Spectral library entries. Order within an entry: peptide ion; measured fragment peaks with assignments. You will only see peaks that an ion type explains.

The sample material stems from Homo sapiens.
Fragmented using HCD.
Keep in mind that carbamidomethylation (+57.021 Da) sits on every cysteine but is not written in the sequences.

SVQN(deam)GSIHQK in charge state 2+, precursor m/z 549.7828
110.072	11	Imm-H
129.103	9	y1-H2O
130.087	3	y1-NH3
147.114	8	y1
159.114	100	a2
187.109	23	b2
244.094	4	int. QN(deam)
251.151	3	int. IH
257.162	7	y2-H2O
258.146	17	y2-NH3
266.127	19	int. HQ
275.175	12	y2
394.223	3	y3-H2O
395.208	8	y3-NH3
412.233	27	y3
447.731	3	y8-H2O²⁺
525.323	3	y4
612.347	4	y5
669.376	19	y6
766.371	4	y7-H2O
767.376	10	y7-NH3
784.401	31	y7
894.456	4	y8-H2O
895.435	25	y8-NH3
912.469	2	y8
Estimated confidence: high, 99%

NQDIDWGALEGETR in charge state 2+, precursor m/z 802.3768
175.120	10	y1
226.084	23	b2-NH3
243.111	71	b2
276.169	18	y2
341.111	11	b3-NH3
358.138	69	b3
405.211	4	y3
443.228	13	a4
454.195	8	b4-NH3
462.234	41	y4
471.223	34	b4
569.227	8	b5-NH3
586.250	29	b5
591.278	36	y5
704.362	35	y6
736.350	4	y13-H2O²⁺
745.358	5	y13²⁺
772.332	16	b6
775.401	20	y7
793.372	10	precursor-H2O²⁺
793.866	16	precursor-NH3²⁺
812.330	4	b7-NH3
829.352	6	b7
832.422	100	y8
883.365	6	b8-NH3
900.389	10	b8
996.451	4	b9-NH3
1013.472	5	b9
1018.504	53	y9
1133.531	91	y10
1246.618	22	y11
1361.645	52	y12
Estimated confidence: high, 99%

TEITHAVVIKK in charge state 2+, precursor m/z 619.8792
110.072	6	Imm-H
129.103	96	y1-H2O
130.087	15	y1-NH3
147.113	54	y1
203.104	40	a2
231.099	100	b2
239.116	7	int. TH
242.187	9	int. IK
257.198	8	y2-H2O
275.209	39	y2
344.184	13	b3
388.292	12	y3
397.763	6	y7²⁺
445.232	11	b4
448.293	33	y8²⁺
504.834	68	y9²⁺
554.298	7	a5
582.292	11	b5
586.430	12	y5
610.881	44	precursor-H2O²⁺
611.373	29	precursor-NH3²⁺
653.326	34	b6
657.469	33	y6
752.400	52	b7
794.531	47	y7
851.467	66	b8
895.574	63	y8
964.545	65	b9
1008.663	32	y9
1092.642	13	b10
Estimated confidence: high, 99%

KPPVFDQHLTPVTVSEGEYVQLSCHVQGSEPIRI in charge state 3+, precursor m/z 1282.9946
288.206	22	y2
498.343	99	y4
648.332	21	y11²⁺
684.376	92	b6
748.396	26	y13²⁺
771.442	100	y7
771.930	21	b14-NH3²⁺
780.428	21	b14²⁺
888.477	20	b16²⁺
899.502	67	y8
943.490	26	y16²⁺
943.984	33	y16²⁺ isotope
981.506	61	b18²⁺
998.563	50	y9
1036.513	33	y18²⁺
1062.590	43	b9
1063.036	67	b19²⁺
1112.570	52	b20²⁺
1135.619	25	y10
1144.561	22	y20²⁺
1163.627	60	b10
1176.605	61	b21²⁺
1207.943	78	y32³⁺
1233.146	42	b22²⁺
1276.985	67	precursor-H2O³⁺
1295.663	41	y11
1342.688	37	y24²⁺
1382.697	59	y12
1393.210	28	y25²⁺
1425.217	23	b25²⁺
1474.734	49	b26²⁺
1495.781	49	y13
1623.862	31	y14
Estimated confidence: high, 99%

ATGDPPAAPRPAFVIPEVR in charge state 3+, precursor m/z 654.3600
120.081	5	Imm-F
145.097	11	a2
155.082	4	b2-H2O
173.093	13	b2
175.119	6	y1
212.103	6	b3-H2O
227.102	2	int. PE
274.104	6	int. TGD
274.188	20	y2
327.130	5	b4-H2O
345.141	8	b4
371.156	2	int. TGDP
500.283	7	y4
640.876	7	y11²⁺
676.397	4	y12²⁺
711.914	10	y13²⁺
760.442	54	y14²⁺
800.454	5	y15-NH3²⁺
808.968	100	y15²⁺
894.988	8	y17²⁺
1027.597	2	y9
Estimated confidence: high, 99%